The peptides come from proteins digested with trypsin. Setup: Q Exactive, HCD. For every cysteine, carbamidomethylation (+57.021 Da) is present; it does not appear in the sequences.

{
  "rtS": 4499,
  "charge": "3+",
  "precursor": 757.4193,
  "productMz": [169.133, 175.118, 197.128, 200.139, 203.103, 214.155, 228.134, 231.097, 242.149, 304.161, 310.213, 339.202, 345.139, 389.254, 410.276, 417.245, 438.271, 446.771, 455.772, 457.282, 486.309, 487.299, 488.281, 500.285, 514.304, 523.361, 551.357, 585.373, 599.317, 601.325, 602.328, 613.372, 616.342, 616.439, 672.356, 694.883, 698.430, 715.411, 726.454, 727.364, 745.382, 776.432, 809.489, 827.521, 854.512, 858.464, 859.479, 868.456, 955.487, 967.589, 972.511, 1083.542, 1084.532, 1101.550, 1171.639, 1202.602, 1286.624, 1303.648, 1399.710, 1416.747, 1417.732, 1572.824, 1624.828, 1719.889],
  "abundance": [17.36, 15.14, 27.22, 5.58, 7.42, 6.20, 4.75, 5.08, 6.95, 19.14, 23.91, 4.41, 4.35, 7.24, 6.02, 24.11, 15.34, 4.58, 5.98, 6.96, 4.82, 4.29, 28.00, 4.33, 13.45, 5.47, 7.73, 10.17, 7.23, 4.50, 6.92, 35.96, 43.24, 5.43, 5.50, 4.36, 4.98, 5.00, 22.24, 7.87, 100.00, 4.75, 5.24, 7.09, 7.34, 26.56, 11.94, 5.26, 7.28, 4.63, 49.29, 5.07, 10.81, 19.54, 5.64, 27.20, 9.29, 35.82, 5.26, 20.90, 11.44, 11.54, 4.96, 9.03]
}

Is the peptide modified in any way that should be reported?
No.

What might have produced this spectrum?
AGIPVLFGVITTENIEQAIER
Confidence: high, 99%
Close rivals: n/a

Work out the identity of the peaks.
175.118 (y1); 304.161 (y2); 417.245 (y3); 488.281 (y4); 616.342 (y5); 745.382 (y6); 858.464 (y7); 972.511 (y8); 1101.550 (y9); 1202.602 (y10); 1303.648 (y11); 1416.747 (y12); 1572.824 (y14); 1719.889 (y15); 242.149 (b3); 339.202 (b4); 438.271 (b5); 551.357 (b6); 698.430 (b7); 854.512 (b9); 967.589 (b10); 599.317 (y5-NH3); 727.364 (y6-H2O); 955.487 (y8-NH3); 1083.542 (y9-H2O); 1084.532 (y9-NH3); 1286.624 (y11-NH3); 1399.710 (y12-NH3); 214.155 (a3); 410.276 (a5); 523.361 (a6); 169.133 (internal PV-CO); 197.128 (internal PV); 200.139 (internal NI-CO); 203.103 (internal TT); 228.134 (internal NI); 231.097 (internal TE); 310.213 (internal IPV); 345.139 (internal TEN); 457.282 (internal PVLF); 514.304 (internal PVLFG); 613.372 (internal PVLFGV)

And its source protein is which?
6,7-dimethyl-8-ribityllumazine synthase (ribH, E6MEE5, Pseudoramibacter alactolyticus), residues 107 to 127.